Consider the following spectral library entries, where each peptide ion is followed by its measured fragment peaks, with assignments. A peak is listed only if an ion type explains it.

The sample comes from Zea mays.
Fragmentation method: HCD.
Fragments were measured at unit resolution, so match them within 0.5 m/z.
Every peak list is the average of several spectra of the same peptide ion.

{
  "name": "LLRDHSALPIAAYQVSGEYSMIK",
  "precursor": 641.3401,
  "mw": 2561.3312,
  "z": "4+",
  "peak_list": {"630.07": [100, "b12++"], "136.05": [96, "immonium Y"], "594.58": [93, "b11++"], "906.63": [65, "b8"], "453.99": [58, "b8++"], "914.53": [56, "y8"], "559.06": [45, "b10++"], "502.47": [43, "b9++"], "827.52": [31, "y7"], "915.54": [28, "y8 isotope"], "907.63": [26, "b8 isotope"], "1013.61": [25, "y9"], "775.72": [20, "b14++"], "397.31": [16, "b7++"], "793.51": [16, "b7"], "147.18": [14, "y1"], "711.69": [14, "b13++"], "878.64": [13, "a8"], "702.54": [12, "b13-H2O++"], "635.54": [12, "b5"], "828.52": [11, "y7 isotope"], "478.34": [11, "y4"]}
}
How sure: very high, 99%

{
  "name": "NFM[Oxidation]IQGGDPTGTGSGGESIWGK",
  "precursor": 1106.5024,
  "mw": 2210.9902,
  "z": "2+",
  "peak_list": {"1333.68": [100, "y14"], "409.21": [87, "b3"], "390.33": [50, "y3"], "1097.66": [43, "precursor-H2O++"], "1334.72": [32, "y14 isotope"], "204.18": [30, "y2"], "1562.83": [28, "y17"], "590.44": [27, "y5"], "1135.60": [21, "y12"], "977.67": [19, "y10"], "522.33": [18, "b4"], "833.59": [16, "y8"], "262.17": [15, "b2"], "1315.67": [14, "y14-H2O"], "147.15": [14, "y1"], "650.44": [12, "b5"], "234.25": [12, "a2"], "1136.56": [12, "y12 isotope"], "410.19": [11, "b3 isotope"], "879.32": [11, "b8"]}
}
How sure: very high, 99%